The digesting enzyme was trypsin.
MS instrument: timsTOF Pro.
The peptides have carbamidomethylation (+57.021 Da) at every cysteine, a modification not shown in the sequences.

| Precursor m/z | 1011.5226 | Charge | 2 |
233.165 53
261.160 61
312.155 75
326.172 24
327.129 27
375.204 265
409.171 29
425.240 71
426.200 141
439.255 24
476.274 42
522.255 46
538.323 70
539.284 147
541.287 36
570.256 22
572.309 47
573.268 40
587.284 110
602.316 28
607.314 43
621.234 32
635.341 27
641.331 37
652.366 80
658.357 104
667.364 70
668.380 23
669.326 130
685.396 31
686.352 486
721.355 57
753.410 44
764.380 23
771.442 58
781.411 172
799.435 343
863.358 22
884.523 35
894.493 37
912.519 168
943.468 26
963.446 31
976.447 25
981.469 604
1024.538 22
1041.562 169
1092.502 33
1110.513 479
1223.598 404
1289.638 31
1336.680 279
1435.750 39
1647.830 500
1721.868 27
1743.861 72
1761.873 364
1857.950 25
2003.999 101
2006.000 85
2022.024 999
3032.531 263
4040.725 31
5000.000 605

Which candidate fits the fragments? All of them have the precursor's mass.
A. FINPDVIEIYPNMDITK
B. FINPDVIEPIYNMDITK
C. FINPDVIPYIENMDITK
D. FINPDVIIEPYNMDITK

D, i.e. FINPDVIIEPYNMDITK. Tally of matched b and y ions: 15 for A, 13 for B, 13 for C and 17 for D.

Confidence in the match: 99%
Fragment matches:
  233.17 a2
  261.16 b2
  312.16 PDV internal
  327.13 NPD internal
  375.20 b3
  425.24 PDVI internal
  426.20 NPDV internal
  476.27 y4
  538.32 PDVII internal
  570.26 b5-NH3
  587.28 b5
  607.31 y5
  621.23 PYNMD internal
  658.36 a6
  667.36 PDVIIE internal
  669.33 b6-NH3
  686.35 b6
  721.36 y6
  771.44 a7
  799.44 b7
  884.52 a8
  912.52 b8
  981.47 y8
  1024.54 b9-NH3
  1041.56 b9
  1092.50 y9-H2O
  1110.51 y9
  1223.60 y10
  1336.68 y11
  1435.75 y12
  1647.83 y14
  1743.86 y15-H2O
  1761.87 y15
  2022.02 prec